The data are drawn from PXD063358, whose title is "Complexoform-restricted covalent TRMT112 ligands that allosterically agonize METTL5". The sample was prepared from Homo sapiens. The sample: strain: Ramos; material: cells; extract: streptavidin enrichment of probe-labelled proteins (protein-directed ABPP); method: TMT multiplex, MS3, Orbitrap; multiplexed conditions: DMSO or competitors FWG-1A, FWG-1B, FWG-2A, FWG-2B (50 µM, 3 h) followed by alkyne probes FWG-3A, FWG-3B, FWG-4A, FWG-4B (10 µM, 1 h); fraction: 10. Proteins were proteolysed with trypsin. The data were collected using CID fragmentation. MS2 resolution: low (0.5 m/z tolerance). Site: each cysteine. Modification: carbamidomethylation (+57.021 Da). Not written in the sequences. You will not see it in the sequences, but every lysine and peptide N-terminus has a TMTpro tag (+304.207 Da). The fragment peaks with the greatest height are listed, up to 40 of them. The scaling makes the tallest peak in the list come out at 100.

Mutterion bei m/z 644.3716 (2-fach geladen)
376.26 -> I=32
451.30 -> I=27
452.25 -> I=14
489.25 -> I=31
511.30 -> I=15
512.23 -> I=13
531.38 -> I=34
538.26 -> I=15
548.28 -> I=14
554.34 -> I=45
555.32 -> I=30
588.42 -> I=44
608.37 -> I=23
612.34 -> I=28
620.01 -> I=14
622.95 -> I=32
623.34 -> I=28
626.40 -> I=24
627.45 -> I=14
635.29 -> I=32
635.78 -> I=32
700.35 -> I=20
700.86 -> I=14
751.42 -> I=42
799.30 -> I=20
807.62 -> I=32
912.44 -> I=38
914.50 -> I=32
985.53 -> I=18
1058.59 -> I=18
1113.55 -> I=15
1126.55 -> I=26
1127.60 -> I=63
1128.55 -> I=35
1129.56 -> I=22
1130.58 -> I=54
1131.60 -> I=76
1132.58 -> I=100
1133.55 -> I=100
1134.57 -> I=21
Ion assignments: 376.26: b1, 489.25: b2, 588.42: b3, 635.29: precursor-H2O++, 700.35: y5, 751.42: b4, 799.30: y6, 912.44: y7, 914.50: b5, 985.53: b6, 1113.55: b7
Assignment: ALVYYAQR [99%]
Calculated mass: 1286.7308 Da
Precursor error: -1.6 ppm
Intensity explained: 25%
Backbone bonds with an ion: 7 of 7
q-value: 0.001
Protein match: Hormone-sensitive lipase (LIPE, Q05469)
Residues: 424-431
Species: Homo sapiens
Residues the ladder does not order: none